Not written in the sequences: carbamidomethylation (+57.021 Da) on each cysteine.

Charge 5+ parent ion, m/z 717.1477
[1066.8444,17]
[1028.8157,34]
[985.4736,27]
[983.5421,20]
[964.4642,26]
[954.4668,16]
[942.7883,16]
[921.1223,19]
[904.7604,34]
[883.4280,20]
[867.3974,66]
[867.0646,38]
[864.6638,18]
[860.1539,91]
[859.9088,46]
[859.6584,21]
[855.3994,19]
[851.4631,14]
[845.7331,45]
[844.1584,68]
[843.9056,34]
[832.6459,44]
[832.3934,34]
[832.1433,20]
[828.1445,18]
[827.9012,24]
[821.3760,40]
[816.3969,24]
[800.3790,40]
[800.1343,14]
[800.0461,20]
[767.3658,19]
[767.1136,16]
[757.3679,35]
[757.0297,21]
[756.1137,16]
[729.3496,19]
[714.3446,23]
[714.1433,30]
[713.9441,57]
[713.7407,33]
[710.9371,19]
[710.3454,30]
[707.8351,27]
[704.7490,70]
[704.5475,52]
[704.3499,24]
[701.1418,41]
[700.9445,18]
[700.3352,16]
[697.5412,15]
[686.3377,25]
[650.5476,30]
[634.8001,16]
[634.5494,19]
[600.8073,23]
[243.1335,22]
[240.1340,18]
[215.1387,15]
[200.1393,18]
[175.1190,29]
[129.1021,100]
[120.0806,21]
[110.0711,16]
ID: KQELEEILHEM(ox)EARLEEEEDRGQQLQAER (0.90)
Modified residues: oxidation on M11 | Molecular formula: C147H241N45O57S | Theoretical neutral mass: 3580.7064 Da | Protein's organism: Homo sapiens | Measured neutral mass: 3580.702 Da | Residues the ladder does not order: K1-E5, E10-M11, A13-E19, D20-E28
Labelled peaks: 110.07 imm(H); 120.08 b2-H2O(2+); 175.12 y1; 240.13 b2-NH3; 600.81 y10(2+); 686.34 y17(3+); 704.35 parent-CH4SO(5+); 704.55 parent-CH4SO(5+) 13C; 704.75 parent-CH4SO(5+) 13C2; 713.74 parent-NH3(5+); 713.94 parent-NH3(5+) 13C; 714.14 parent-NH3(5+) 13C2; 714.34 parent-NH3(5+) 13C3; 729.35 y18(3+); 757.37 b6; 821.38 y20(3+); 867.06 y21(3+); 867.40 y21(3+) 13C; 904.76 y22(3+); 983.54 b8; 985.47 y24(3+)

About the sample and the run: The biological source of the sample is Homo sapiens. Enzymatic digestion was performed using trypsin. Fragmentation technique: HCD.